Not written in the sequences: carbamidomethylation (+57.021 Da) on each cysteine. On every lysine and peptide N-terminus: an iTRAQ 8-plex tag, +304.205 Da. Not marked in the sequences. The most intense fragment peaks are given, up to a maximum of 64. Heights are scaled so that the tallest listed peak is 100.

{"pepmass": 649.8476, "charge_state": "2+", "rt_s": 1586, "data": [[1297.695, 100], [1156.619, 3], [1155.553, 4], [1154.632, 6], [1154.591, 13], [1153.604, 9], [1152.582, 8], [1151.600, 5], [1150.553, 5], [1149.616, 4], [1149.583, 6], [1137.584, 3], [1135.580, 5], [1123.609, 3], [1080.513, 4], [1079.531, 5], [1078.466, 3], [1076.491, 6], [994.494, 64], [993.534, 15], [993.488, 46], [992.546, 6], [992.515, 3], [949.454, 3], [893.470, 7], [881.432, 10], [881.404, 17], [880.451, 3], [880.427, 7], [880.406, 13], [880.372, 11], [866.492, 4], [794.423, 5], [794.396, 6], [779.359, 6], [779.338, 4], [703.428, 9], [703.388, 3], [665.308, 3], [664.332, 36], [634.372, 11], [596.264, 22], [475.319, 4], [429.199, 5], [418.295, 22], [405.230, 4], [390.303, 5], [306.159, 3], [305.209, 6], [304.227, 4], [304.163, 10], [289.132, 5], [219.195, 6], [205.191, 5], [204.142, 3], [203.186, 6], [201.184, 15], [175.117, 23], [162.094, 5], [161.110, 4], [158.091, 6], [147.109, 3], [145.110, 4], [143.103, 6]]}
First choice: LTDCVVMR isolated at M+1 (probable)
Cleavages seen: 7 of 7; Measured neutral mass: 1297.681 Da (M+1 peak); Order not shown by the fragments: none
Ions assigned: 175.117 -> y1; 306.159 -> y2; 405.230 -> y3; 664.332 -> y5; 779.359 -> y6; 880.406 -> y7; 418.295 -> b1; 634.372 -> b3; 794.396 -> b4; 893.470 -> b5; 992.546 -> b6; 158.091 -> y1-NH3; 289.132 -> y2-NH3; 390.303 -> a1; 1297.695 -> parent
Apparently also in the isolation window: LGLDYEER, charge 2, m/z 649.85; its peaks: 304.163 -> y2; 475.319 -> b2; 596.264 -> y4; 703.428 -> b4; 866.492 -> b5; 881.404 -> y7

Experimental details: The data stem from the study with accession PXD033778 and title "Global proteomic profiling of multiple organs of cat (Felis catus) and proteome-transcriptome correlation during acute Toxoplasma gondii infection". The material is from Felis catus. Conditions of this sample: time: 7 days post-infection. The protease here was trypsin. Mass spectrometer used: TripleTOF 5600.